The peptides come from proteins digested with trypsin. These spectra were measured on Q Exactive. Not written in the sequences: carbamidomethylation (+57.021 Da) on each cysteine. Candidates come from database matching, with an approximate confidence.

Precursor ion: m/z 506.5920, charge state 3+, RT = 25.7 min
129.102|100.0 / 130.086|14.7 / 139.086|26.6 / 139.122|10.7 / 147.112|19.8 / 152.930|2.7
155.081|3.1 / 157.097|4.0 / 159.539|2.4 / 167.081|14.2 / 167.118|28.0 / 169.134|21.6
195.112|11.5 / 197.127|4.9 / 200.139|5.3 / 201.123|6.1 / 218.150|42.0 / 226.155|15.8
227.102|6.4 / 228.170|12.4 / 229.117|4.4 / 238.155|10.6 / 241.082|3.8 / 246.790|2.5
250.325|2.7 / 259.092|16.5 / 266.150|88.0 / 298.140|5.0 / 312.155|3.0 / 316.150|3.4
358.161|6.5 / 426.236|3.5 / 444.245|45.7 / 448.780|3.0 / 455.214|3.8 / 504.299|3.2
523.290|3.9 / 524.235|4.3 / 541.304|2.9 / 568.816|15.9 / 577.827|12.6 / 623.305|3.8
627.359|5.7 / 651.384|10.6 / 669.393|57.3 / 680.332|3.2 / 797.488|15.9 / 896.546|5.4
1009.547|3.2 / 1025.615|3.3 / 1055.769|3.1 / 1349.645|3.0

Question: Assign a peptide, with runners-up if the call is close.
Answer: S[Phospho]PVEEVKPKPEAK
ID confidence: high, 99%
Could also be: nothing close

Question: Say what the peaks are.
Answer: 129.102 = y1-H2O, 130.086 = y1-NH3, 147.112 = y1, 167.081 = b2-H3PO4, 169.134 = int. PV-CO, 197.127 = int. PV, 200.139 = y2-H2O, 201.123 = y2-NH3, 218.150 = y2, 226.155 = int. KP, 227.102 = int. PE, 228.170 = int. VK, 229.117 = int. VE, 241.082 = int. EE-H2O, 259.092 = int. EE, 266.150 = b3-H3PO4, 298.140 = int. PEA, 358.161 = int. VEE, 426.236 = y4-H2O, 444.245 = y4, 448.780 = y8^2, 455.214 = int. PVEE, 504.299 = y9-H2O^2, 523.290 = int. PKPEA, 524.235 = b5-H3PO4, 568.816 = y10-H2O^2, 577.827 = y10^2, 623.305 = b6-H3PO4, 627.359 = y11^2, 651.384 = y6-H2O, 669.393 = y6, 797.488 = y7, 896.546 = y8

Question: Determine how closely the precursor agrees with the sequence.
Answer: Against the calculated m/z of 506.5919, the error is +0.2 ppm.

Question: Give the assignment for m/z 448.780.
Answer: m/z 448.780 is assigned as y8^2, that is, the last 8 residues (VKPKPEAK), charge 2+.